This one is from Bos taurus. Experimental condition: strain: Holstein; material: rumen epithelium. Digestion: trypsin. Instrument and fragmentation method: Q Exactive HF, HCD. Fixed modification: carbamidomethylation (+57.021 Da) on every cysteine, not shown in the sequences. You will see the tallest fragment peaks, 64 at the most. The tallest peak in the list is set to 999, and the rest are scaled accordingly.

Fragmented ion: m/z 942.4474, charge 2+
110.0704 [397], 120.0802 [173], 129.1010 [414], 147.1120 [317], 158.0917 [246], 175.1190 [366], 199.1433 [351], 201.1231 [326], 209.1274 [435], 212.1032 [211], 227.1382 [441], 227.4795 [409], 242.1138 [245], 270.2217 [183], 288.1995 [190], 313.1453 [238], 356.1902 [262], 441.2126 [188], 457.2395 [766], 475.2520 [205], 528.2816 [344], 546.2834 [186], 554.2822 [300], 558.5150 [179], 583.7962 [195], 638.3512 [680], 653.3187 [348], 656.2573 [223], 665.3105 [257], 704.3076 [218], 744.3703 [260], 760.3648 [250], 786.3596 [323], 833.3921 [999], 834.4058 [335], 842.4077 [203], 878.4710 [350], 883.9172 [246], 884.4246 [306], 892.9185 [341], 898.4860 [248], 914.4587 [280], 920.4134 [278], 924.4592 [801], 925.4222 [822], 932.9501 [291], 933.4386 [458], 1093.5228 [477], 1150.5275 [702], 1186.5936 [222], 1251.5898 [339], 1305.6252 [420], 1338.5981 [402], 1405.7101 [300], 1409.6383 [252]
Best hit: no confident match
Neutral mass: 1882.880 Da